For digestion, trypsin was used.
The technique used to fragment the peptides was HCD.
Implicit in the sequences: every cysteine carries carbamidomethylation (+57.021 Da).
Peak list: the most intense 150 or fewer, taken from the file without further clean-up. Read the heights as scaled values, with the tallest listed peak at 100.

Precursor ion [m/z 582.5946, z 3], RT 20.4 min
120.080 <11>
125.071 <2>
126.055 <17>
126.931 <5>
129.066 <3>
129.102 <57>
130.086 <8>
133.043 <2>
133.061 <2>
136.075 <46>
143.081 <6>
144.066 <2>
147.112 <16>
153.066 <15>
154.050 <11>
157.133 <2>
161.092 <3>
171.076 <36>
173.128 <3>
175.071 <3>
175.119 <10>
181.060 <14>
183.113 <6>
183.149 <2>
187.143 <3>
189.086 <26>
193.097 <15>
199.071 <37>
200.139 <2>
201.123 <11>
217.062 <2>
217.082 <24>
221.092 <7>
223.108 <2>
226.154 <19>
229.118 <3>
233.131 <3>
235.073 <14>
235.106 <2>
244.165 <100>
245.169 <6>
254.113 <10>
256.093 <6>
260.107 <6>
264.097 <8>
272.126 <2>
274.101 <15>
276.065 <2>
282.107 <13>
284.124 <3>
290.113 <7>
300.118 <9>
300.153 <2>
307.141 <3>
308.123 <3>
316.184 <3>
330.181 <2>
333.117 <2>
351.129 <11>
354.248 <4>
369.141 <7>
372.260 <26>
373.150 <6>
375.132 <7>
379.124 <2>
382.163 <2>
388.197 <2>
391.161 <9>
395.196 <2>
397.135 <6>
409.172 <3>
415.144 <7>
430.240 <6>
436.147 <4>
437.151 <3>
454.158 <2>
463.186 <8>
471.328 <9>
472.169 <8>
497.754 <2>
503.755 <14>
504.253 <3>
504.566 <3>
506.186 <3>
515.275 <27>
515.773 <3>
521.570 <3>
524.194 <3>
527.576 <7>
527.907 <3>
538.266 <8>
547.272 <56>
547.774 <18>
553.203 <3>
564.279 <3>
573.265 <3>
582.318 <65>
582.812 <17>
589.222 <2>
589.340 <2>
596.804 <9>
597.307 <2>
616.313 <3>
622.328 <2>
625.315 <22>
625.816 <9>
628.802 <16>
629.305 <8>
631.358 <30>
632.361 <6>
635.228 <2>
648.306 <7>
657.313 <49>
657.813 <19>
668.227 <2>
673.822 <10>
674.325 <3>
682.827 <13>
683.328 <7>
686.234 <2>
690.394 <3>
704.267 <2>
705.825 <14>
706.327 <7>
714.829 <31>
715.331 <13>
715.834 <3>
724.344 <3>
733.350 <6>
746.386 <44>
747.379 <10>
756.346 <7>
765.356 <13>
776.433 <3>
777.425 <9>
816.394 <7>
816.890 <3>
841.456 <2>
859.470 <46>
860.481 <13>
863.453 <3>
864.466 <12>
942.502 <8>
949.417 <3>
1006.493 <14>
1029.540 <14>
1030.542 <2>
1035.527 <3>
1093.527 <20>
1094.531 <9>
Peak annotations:
- y1-H2O, 129.102
- y1-NH3, 130.086
- imm(C(cam)), 133.043
- imm(Y), 136.075
- y1, 147.112
- a2, 189.086
- int(GY-CO), 193.097
- b2-H2O, 199.071
- int(LD-CO), 201.123
- int(SM(ox)-H2O), 217.062
- b2, 217.082
- int(GY), 221.092
- y2-H2O, 226.154
- int(LD), 229.118
- int(SM(ox)), 235.073
- y2, 244.165
- y2 M+1, 245.169
- int(TDG-H2O), 256.093
- int(CV), 260.107
- int(TDG), 274.101
- int(DC), 276.065
- int(GYS-H2O), 290.113
- b3-H2O, 300.118
- int(GYS), 308.123
- y5++, 316.184
- y3-H2O, 354.248
- y3, 372.260
- int(DCV), 375.132
- int(CVK), 388.197
- b4-H2O, 415.144
- y7++, 430.240
- int(SM(ox)LD), 463.186
- y4, 471.328
- b5-H2O, 472.169
- y8++, 503.755
- y8++ M+1, 504.253
- y9-CH4SO++, 515.275
- y9-CH4SO++ M+1, 515.773
- y9-H2O++, 538.266
- y9++, 547.272
- y9++ M+1, 547.774
- y10-CH4SO++, 596.804
- y10-CH4SO++ M+1, 597.307
- y11-CH4SO++, 625.315
- y11-CH4SO++ M+1, 625.816
- y10++, 628.802
- y10++ M+1, 629.305
- y5, 631.358
- y5 M+1, 632.361
- b6-H2O, 635.228
- y11-H2O++, 648.306
- y11++, 657.313
- y11++ M+1, 657.813
- y12-CH4SO++, 682.827
- y12-CH4SO++ M+1, 683.328
- y12-H2O++, 705.825
- y12-H2O++ M+1, 706.327
- y12++, 714.829
- y12++ M+1, 715.331
- y12++ M+2, 715.834
- y13-CH4SO++, 733.350
- y6, 746.386
- y13-H2O++, 756.346
- y13++, 765.356
- y7-H2O, 841.456
- y7, 859.470
- y8-CH4SO, 942.502
- y8, 1006.493
- y9-CH4SO, 1029.540
- y9-CH4SO M+1, 1030.542
- y9, 1093.527
- y9 M+1, 1094.531
Best hit: ESTDGYSM(ox)LDCVKPK (0.99)
Modified residues: oxidation on M8
Calculated mass: 1744.7648 Da
Precursor error: -1.6 ppm
Observed mass: 1744.762 Da